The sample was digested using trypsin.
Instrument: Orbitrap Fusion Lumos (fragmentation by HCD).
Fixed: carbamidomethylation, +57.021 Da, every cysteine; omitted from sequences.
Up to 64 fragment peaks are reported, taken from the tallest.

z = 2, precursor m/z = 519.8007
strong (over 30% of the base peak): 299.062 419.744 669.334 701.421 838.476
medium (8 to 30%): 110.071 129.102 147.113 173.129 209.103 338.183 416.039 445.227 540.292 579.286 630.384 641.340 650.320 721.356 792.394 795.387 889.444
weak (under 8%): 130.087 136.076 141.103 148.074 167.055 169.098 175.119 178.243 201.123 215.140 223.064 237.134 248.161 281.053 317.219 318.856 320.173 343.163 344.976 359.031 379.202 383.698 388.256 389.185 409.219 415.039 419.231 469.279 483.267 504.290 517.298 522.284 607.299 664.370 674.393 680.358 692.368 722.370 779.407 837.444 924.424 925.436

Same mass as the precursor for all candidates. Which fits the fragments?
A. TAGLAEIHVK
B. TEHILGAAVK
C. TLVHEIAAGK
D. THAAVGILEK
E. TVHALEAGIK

Candidate E: TVHALEAGIK.

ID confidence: 99%
Peak identities:
110.071: imm H
129.102: y_1-H2O
130.087: y_1-NH3
147.113: y_1
173.129: a_2
201.123: b_2
209.103: internal-HA
237.134: internal-VH
317.219: y_3
320.173: b_3-H2O
338.183: b_3
388.256: y_4
409.219: b_4
419.744: y_8²⁺
469.279: y_9²⁺
504.290: b_5-H2O
517.298: y_5
630.384: y_6
701.421: y_7
779.407: b_8
838.476: y_8